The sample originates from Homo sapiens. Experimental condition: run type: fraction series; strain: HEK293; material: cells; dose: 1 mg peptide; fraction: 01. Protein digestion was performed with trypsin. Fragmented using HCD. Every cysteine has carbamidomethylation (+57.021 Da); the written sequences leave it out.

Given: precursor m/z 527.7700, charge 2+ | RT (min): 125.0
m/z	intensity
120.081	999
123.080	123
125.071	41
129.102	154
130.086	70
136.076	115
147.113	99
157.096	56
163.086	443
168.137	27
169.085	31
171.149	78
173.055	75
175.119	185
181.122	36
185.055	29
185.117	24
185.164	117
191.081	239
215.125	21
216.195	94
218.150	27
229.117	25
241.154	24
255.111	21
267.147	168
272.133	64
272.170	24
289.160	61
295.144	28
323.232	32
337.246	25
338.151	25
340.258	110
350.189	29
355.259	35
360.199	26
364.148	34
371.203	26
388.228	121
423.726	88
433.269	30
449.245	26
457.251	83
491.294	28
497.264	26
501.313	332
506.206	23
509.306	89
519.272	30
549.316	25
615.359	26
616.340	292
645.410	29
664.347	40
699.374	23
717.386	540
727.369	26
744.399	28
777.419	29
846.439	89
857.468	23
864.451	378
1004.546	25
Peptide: [Carbamyl]-FFTDLVNR [0.90]
Modified residues: carbamylation on the N-terminus
Elemental formula: C48H71N13O14
Mass error: +1.0 ppm
Organism: Homo sapiens
Measured neutral mass: 1053.525 Da
Residues whose order the peaks leave open: none
Matched peaks: imm. F 120.081, a1 163.086, y1 175.119, b1 191.081, DL internal 229.117, y2-NH3 272.133, y2 289.160, b2 338.151, y6-H2O(2+) 350.189, FTD internal 364.148, y3-NH3 371.203, y3 388.228, y7-H2O(2+) 423.726, y4 501.313, y5 616.340, y6-H2O 699.374, y6 717.386, y7-H2O 846.439, y7 864.451